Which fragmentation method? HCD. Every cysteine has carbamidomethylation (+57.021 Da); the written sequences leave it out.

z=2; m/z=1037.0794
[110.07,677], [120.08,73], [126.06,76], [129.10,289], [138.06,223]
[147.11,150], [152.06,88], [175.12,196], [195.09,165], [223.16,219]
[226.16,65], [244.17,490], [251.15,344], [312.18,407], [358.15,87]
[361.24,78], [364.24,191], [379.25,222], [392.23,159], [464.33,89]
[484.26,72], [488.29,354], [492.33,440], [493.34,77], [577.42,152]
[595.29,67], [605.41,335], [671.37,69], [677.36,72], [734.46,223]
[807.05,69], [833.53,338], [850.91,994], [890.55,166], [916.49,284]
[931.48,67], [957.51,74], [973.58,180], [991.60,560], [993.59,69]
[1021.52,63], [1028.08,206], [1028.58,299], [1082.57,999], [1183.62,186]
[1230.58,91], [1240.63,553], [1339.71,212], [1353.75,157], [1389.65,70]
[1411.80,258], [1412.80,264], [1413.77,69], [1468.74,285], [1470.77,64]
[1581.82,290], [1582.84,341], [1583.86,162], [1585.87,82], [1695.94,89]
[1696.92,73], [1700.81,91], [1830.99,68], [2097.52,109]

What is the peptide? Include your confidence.
KLHIIEVGTPPTGNQPFPK
Est. probability: 0.99

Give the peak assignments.
147.11: y1 | 244.17: y2 | 488.29: y4 | 1082.57: y10 | 1183.62: y11 | 1240.63: y12 | 1339.71: y13 | 1468.74: y14 | 1581.82: y15 | 916.49: y17++ | 379.25: b3 | 492.33: b4 | 605.41: b5 | 734.46: b6 | 833.53: b7 | 890.55: b8 | 991.60: b9 | 1585.87: b15 | 129.10: y1-H2O | 226.16: y2-H2O | 484.26: y9-H2O++ | 361.24: b3-H2O | 973.58: b9-H2O | 464.33: a4 | 577.42: a5 | 1028.08: parent-H2O++ | 1028.58: parent-NH3++ | 223.16: internal LH-CO | 251.15: internal LH | 364.24: internal LHI | 595.29: internal PPTGNQ | 110.07: imm H | 120.08: imm F | 1582.84: y15 iso1

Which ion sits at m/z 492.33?
The signal at m/z 492.33 is annotated b4: the first 4 residues (KLHI), charge 1+.